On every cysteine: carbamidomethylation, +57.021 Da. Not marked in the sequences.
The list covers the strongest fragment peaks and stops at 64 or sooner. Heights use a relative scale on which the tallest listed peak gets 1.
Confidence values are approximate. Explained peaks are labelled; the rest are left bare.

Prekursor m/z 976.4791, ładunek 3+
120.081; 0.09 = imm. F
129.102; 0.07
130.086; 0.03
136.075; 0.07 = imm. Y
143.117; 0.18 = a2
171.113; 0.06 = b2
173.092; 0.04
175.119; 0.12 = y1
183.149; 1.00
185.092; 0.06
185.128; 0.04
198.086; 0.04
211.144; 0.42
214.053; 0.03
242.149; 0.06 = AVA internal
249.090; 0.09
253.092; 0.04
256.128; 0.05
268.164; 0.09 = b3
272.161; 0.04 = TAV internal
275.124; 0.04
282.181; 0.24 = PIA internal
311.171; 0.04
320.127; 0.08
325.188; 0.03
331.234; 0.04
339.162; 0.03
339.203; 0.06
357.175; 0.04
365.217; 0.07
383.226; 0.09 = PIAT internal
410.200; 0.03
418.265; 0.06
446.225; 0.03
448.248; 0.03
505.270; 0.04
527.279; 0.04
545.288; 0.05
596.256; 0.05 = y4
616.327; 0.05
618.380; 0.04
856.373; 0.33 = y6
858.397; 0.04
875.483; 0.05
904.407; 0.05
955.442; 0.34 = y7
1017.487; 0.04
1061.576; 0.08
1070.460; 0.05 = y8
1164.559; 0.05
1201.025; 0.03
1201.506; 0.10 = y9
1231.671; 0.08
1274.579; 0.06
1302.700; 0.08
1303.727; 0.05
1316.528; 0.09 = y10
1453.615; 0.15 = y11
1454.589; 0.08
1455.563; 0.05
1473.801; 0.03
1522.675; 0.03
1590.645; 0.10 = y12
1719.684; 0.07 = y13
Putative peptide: GIPIATTTAVALVEHHDMDVPYCFNR - 0.90
Elemental formula: C129H199N35O39S2
Calculated monoisotopic mass: 2926.4106 Da
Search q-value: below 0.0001
Observed mass: 2926.415 Da
Apparently also in the isolation window: TM[Oxidation]ACGIAGLSVAADSLSAIK [z=2] - b2 249.090, b3 320.127, y3 331.234, y4 418.265, y6 618.380, y9 875.483, y11 1061.576

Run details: The study covers Candida albicans and Proteus mirabilis HI4320. Pellets were bead-beaten in SDS lysis buffer; supernatants were concentrated on C4 SPE. Proteins were reduced, alkylated, acetone-precipitated and digested with trypsin/LysC. Nano-LC on a 50 cm C18 column, positive ESI, Q Exactive HF data-dependent Top15 HCD, label-free. Experimental condition: strain: HI4320; medium: KBM cell culture medium; treatment: none (unconditioned medium); time: 5 h. Protease for the digest: trypsin. Instrument | Q Exactive HF.